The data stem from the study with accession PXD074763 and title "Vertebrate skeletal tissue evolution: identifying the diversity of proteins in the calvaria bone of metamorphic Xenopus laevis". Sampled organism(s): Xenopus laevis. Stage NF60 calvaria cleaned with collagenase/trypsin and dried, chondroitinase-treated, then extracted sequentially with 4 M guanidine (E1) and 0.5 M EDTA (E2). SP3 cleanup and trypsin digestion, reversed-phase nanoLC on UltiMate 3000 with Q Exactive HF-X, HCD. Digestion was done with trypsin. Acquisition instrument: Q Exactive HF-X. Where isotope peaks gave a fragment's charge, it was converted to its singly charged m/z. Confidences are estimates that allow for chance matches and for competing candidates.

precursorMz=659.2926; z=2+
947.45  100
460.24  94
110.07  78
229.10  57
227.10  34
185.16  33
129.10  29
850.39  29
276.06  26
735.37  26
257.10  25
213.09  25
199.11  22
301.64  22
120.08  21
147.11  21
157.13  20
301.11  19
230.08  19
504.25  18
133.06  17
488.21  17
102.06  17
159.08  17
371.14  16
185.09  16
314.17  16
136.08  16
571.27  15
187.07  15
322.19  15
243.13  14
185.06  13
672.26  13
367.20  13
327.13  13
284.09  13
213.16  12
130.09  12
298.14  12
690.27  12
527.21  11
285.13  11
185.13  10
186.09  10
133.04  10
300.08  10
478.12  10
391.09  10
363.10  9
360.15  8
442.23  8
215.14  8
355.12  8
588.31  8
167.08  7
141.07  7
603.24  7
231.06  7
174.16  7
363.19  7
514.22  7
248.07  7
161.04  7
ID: C(pyrocam)LNPDFQPSEK (confidence 0.75)
Annotation: y8 = 947.45; y4 = 460.24; a2 = 229.10; y1-H2O = 129.10; y7 = 850.39; y6 = 735.37; b2 = 257.10; immonium F = 120.08; y1 = 147.11; int PDFQ = 488.21; immonium E = 102.06; b3 = 371.14; y5-NH3 = 571.27; int NPD = 327.13; y1-NH3 = 130.09; int PDF = 360.15; y4-H2O = 442.23; y3 = 363.19